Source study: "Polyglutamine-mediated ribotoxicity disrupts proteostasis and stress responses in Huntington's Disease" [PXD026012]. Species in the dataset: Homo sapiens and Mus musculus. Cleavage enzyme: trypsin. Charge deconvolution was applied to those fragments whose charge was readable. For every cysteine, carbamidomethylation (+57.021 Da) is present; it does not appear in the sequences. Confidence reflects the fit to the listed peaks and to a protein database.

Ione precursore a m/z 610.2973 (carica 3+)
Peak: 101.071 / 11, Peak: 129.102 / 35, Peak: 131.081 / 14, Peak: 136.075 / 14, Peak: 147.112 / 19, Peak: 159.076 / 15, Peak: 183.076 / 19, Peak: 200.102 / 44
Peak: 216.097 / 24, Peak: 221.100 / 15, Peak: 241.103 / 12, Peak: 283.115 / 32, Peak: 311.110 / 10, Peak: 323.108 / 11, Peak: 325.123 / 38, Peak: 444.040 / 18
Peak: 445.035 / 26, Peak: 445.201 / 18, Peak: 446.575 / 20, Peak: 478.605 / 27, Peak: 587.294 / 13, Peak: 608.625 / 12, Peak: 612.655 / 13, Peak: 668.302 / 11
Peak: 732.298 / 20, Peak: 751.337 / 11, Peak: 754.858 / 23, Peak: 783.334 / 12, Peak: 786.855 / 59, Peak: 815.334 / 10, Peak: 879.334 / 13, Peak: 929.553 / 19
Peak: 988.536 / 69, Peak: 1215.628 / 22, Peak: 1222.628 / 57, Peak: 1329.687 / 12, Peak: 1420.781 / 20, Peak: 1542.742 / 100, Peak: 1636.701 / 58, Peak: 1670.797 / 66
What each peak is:
- y14, 1542.74
- y16, 1670.80
- b2, 159.08
- b3, 216.10
- a2, 131.08
- internal-AGA, 200.10
- immonium Q, 101.07
Plausible peptides:
* SAGAPSRTGEPEQEAVSR: 60%
* another sequence or form: 40%
Observed mass: 1827.870 Da